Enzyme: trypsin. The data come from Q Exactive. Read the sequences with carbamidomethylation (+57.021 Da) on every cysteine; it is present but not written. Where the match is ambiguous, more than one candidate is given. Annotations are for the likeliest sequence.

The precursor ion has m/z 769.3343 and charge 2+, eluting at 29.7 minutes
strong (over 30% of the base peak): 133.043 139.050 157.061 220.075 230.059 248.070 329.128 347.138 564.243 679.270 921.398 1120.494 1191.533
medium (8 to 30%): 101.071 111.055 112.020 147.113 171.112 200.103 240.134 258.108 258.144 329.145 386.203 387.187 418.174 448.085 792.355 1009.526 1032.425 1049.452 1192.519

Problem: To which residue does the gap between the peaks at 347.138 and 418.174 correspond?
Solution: A residue mass of 71.037, that of alanine (A), matches the observed gap of 71.036.

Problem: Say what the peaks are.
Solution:
- 147.113: y1
- 564.243: y4
- 679.270: y5
- 792.355: y6
- 921.398: y7
- 1049.452: y8
- 1120.494: y9
- 1191.533: y10
- 248.070: b2
- 347.138: b3
- 418.174: b4
- 258.144: y2-H2O
- 386.203: y3-H2O
- 387.187: y3-NH3
- 1032.425: y8-NH3
- 230.059: b2-H2O
- 329.128: b3-H2O
- 133.043: a1
- 220.075: a2
- 171.112: int VA
- 200.103: int AQ
- 258.108: int QE
- 329.145: int AQE
- 101.071: Q immonium

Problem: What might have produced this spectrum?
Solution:
1. CSVAAQEIDCQEK (prob. 0.99)

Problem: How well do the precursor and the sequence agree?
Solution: By calculation the m/z is 769.3347, which means an error of -0.5 ppm.

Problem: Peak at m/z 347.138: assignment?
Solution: m/z: 347.138 | Ion: b3 | Description: the first 3 residues (CSV), charge 1+

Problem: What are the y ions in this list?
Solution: y1, y4, y5, y6, y7, y8, y9 and y10.

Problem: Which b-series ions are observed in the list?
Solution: b2, b3 and b4.